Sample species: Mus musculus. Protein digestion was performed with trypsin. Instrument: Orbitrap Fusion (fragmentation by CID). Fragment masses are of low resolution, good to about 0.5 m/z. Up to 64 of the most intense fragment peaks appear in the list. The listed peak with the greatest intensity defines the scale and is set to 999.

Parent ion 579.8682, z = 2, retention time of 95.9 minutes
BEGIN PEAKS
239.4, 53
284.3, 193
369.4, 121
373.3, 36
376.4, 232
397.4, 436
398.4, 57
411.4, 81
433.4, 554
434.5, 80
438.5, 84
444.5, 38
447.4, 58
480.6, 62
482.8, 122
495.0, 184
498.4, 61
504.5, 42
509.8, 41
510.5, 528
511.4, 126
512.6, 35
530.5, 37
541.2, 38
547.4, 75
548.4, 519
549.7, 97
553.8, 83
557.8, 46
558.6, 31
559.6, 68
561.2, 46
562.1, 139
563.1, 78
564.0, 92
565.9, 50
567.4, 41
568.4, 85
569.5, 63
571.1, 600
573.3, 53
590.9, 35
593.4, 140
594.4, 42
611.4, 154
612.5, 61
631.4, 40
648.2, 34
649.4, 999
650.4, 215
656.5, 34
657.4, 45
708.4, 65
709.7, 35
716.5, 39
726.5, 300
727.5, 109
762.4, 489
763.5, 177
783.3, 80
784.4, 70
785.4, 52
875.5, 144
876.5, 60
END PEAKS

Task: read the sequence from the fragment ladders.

The precursor appears at m/z 579.8682 with charge 2+; its neutral mass is 1157.722 Da.

y series, read from the C-terminus, starting from water plus a proton (19.018):
y1 376.4: +357.4 = K(+229.16)
y2 433.4: +57.0 = G
y3 548.4: +115.0 = D
y4 649.4: +101.0 = T
y5 762.4: +113.0 = L/I
y6 875.5: +113.1 = L/I
Gap between the last y ion and the whole peptide (MH+): 283.2 = a mass that would fit P + W

The b-ion series, read from the N-terminus, with a start of 1.007 (one proton):
b 284.3: +283.3 = a mass that would fit P + W
b 397.4: +113.1 = L/I
b 510.5: +113.1 = L/I
b 611.4: +100.9 = T
b 726.5: +115.1 = D
From the last b ion to the whole peptide (MH+, less water): 414.2 = a mass that would fit G + K(+229.16)

These steps get as far as [gap 283.3]LLTDGK[TMT6plex], leaving the gaps open. Read L as L or I.

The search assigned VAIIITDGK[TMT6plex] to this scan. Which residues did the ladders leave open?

VAI accounts for the 283.3 gap (calc. 283.190).
The peptide's calculated mass is 1157.722 Da.

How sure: 99%
Ion assignments: y1 (376.4) | y2 (433.4) | y3 (548.4) | y4 (649.4) | y5 (762.4) | y6 (875.5) | y6++ (438.5) | y7++ (495.0) | b3 (284.3) | b4 (397.4) | b5 (510.5) | b6 (611.4) | b7 (726.5) | y4-H2O (631.4) | b6-H2O (593.4) | b7-H2O (708.4) | a4 (369.4) | precursor-H2O++ (571.1) | b4 M+1 (398.4) | y2 M+1 (434.5) | b5 M+1 (511.4) | b6-H2O M+1 (594.4) | b6 M+1 (612.5) | y4 M+1 (650.4) | b7 M+1 (727.5) | y5 M+1 (763.5) | y6 M+1 (876.5)